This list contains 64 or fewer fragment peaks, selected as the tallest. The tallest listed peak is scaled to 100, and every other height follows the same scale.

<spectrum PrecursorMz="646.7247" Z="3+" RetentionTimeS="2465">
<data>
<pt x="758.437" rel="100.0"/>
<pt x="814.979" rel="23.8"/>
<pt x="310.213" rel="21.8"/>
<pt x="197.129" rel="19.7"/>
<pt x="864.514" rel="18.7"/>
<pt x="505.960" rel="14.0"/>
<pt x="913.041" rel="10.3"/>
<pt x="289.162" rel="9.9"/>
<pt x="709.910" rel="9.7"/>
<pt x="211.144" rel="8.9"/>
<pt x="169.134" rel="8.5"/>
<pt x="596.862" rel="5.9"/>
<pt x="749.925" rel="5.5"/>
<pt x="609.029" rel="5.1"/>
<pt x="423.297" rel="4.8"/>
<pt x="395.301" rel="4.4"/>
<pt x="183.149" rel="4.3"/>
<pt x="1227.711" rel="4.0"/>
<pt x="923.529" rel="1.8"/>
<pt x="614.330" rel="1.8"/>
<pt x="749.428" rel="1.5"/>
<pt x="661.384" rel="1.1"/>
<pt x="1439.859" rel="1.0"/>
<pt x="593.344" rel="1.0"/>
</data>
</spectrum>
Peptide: IPVIPPELRPLVPLDGGR
ID confidence: 99%
Mods: none
Elemental formula: C90H152N24O23
Error: +3.1 ppm
Cleavages seen: 10 of 17
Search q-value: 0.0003
Termini: one end was not made by the enzyme
Residues the ladder does not order: L8-R9, P10-V12, P13-D15, G16-R18
Assigned peaks:
289.162	y(3)
614.330	y(6)
923.529	y(9)
596.862	y(11)²⁺
661.384	y(12)²⁺
709.910	y(13)²⁺
758.437	y(14)²⁺
814.979	y(15)²⁺
864.514	y(16)²⁺
913.041	y(17)²⁺
609.029	y(17)³⁺
211.144	b(2)
310.213	b(3)
423.297	b(4)
749.428	y(14)-H2O²⁺
749.925	y(14)-NH3²⁺
183.149	a(2)
395.301	a(4)
169.134	int(PV-CO)
197.129	int(PV)
593.344	int(PPELR)

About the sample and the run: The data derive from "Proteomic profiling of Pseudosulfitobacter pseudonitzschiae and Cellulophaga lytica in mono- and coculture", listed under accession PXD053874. The study covers Cellulophaga lytica and Pseudosulfitobacter pseudonitzschiae. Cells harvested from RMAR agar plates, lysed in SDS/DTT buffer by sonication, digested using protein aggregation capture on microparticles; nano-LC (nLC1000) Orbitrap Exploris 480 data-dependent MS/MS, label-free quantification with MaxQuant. Experimental condition: material: cells from agar colonies; medium: RMAR agar (1.2% agar). Protein digestion was performed with trypsin. Data were collected with HCD fragmentation on Orbitrap Exploris 480.